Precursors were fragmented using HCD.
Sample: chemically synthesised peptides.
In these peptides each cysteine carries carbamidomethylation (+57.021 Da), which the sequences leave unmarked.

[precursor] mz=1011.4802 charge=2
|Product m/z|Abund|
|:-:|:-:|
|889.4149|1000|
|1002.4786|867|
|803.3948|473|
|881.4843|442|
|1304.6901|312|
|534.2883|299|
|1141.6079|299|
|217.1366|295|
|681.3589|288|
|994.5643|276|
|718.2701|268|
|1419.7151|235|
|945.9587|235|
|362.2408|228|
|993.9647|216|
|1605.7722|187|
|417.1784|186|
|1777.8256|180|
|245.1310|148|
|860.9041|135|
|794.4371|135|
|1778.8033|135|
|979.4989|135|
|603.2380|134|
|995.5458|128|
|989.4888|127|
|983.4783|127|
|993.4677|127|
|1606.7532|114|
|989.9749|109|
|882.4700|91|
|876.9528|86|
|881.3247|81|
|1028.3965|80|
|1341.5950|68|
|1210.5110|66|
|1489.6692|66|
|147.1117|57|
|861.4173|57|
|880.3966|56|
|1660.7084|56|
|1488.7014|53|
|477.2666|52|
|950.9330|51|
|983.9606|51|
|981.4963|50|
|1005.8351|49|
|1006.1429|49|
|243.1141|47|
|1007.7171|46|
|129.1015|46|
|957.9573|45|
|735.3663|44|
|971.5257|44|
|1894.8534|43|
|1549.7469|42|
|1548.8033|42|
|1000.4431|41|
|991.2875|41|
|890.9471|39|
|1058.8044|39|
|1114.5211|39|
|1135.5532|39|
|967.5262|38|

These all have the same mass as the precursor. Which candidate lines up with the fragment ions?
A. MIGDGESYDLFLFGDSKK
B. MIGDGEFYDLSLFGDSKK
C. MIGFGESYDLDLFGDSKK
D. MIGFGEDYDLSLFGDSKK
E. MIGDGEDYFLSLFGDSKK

Choose E, MIGDGEDYFLSLFGDSKK. Matching the b and y ions to the spectrum gives 18 for A, 21 for B, 13 for C, 16 for D and 25 for E.

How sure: firm, 99%
Matched peaks:
y1 +K 147.11
y3 +SK 362.24
y4 +D 477.27
y5 +G 534.29
y6 +F 681.36
y7 +L 794.44
y8 +S 881.48
y9 +L 994.56
y10 +F 1141.61
y11 +Y 1304.69
y12 +D 1419.72
y14 +GE 1605.77
y14++ 803.39
y15++ +D 860.90
y16 +G 1777.83
y16++ 889.41
y17++ +I 945.96
b2 +MI 245.13
b4 +GD 417.18
b6 +GE 603.24
b7 +D 718.27
b8 +Y 881.32
b9 +F 1028.40
b12 +LSL 1341.60
b15 +FGD 1660.71
y1-H2O 129.10
y16-H2O++ 880.40
b11-H2O 1210.51
a2 217.14
precursor-H2O++ 1002.48